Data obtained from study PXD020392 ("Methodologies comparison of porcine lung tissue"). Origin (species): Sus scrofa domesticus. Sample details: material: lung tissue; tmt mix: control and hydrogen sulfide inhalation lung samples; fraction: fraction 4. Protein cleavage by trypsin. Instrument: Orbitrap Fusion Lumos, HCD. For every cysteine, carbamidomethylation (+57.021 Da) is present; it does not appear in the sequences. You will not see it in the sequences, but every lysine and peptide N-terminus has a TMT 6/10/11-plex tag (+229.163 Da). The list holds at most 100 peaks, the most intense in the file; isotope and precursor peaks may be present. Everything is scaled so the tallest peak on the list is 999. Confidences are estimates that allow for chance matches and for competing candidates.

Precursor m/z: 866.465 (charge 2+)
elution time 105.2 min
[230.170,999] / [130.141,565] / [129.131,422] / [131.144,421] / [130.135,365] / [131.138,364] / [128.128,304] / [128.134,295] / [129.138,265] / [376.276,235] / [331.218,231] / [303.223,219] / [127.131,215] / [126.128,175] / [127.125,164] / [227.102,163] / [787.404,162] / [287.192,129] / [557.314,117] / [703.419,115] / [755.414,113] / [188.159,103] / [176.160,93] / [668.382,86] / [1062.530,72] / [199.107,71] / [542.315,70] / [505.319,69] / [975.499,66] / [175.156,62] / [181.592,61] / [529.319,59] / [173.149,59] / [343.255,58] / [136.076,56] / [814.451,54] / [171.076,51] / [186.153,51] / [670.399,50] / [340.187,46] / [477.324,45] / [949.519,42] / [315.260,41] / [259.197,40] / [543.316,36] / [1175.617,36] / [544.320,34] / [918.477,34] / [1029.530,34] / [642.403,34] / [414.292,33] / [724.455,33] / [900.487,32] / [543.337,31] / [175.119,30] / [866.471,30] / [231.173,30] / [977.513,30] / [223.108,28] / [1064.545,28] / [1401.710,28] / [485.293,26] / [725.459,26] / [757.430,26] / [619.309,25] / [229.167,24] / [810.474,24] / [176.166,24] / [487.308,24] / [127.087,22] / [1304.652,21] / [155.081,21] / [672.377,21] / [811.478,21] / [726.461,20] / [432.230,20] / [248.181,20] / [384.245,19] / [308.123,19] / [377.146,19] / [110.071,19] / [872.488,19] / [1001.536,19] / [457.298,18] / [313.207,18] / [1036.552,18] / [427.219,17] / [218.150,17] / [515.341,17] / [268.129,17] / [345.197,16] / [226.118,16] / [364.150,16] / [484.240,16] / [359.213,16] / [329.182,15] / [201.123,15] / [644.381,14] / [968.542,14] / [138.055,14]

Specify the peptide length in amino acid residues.
11 amino acid residues.

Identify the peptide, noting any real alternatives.
TPELSGYSYEK [99%]

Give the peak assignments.
tag ion 230.170; reporter ion 130.141; reporter ion 129.131; reporter ion 131.144; reporter ion 130.135; reporter ion 131.138; reporter ion 128.128; reporter ion 128.134; reporter ion 129.138; y1 376.276; b1 331.218; a1 303.223; reporter ion 127.131; reporter ion 126.128; reporter ion 127.125; b3 557.314; y4 755.414; y3 668.382; y7 1062.530; y2 505.319; y6 975.499; a3 529.319; Imm-Y 136.076; b6 814.451; b4 670.399; int PEL 340.187; a7 949.519; y8 1175.617; y5 918.477; a4 642.403; tag ion isotope 231.173; b7 977.513; b8 1064.545; y10 1401.710; b5 757.430; y2-H2O 487.308; y9 1304.652; int SGY 308.123; a8 1036.552; int PELS 427.219; int PELSG 484.240

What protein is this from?
Microtubule associated protein 1B (MAP1B, A0A287BL20), residues 1972 to 1982; the same sequence is also encoded elsewhere (other genes: 30).

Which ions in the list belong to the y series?
y1, y2, y3, y4, y5, y6, y7, y8, y9 and y10.

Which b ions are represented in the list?
b1, b3, b4, b5, b6, b7 and b8.

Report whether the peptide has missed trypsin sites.
No missed cleavages.